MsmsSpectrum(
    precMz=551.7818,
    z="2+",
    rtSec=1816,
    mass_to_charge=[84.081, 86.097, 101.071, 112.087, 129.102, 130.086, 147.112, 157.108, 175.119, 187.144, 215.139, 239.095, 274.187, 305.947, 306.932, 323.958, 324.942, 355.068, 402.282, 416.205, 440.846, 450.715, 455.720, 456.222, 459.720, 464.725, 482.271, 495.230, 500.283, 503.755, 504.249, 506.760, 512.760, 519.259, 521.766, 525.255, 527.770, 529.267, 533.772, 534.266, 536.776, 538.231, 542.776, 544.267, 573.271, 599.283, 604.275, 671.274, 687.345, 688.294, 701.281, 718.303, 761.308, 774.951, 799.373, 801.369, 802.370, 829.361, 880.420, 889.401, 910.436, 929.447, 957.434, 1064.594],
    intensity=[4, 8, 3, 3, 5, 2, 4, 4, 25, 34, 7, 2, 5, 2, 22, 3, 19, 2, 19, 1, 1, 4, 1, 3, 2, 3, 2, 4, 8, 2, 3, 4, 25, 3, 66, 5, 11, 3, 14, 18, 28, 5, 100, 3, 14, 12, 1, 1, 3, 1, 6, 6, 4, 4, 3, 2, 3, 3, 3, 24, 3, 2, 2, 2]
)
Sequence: LASYLDKVR + a calcium ion in place of two protons (+37.947 Da) (site open) (0.90)
Precursor neutral mass: 1101.549 Da
Peak identities:
m/z 84.081: Imm-K-NH3
m/z 86.097: Imm-L/I
m/z 112.087: Imm-R-NH3
m/z 157.108: y1-H2O
m/z 175.119: y1
m/z 274.187: y2
m/z 402.282: y3
m/z 416.205: y6^2
m/z 450.715: y7-H2O^2
m/z 455.720: b8-H2O^2
m/z 459.720: y7^2
m/z 464.725: b8^2
m/z 538.231: y4-NH3
m/z 542.776: precursor-H2O^2
m/z 701.281: b6
m/z 910.436: b8-H2O

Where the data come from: This one is from Homo sapiens. The sample: strain: HEK293T; material: cells; extract: GST-linear TUBE pulldown, in-gel tryptic digest. Protein digestion was performed with trypsin. The fragmentation method was HCD, and the measurements were made on Q Exactive.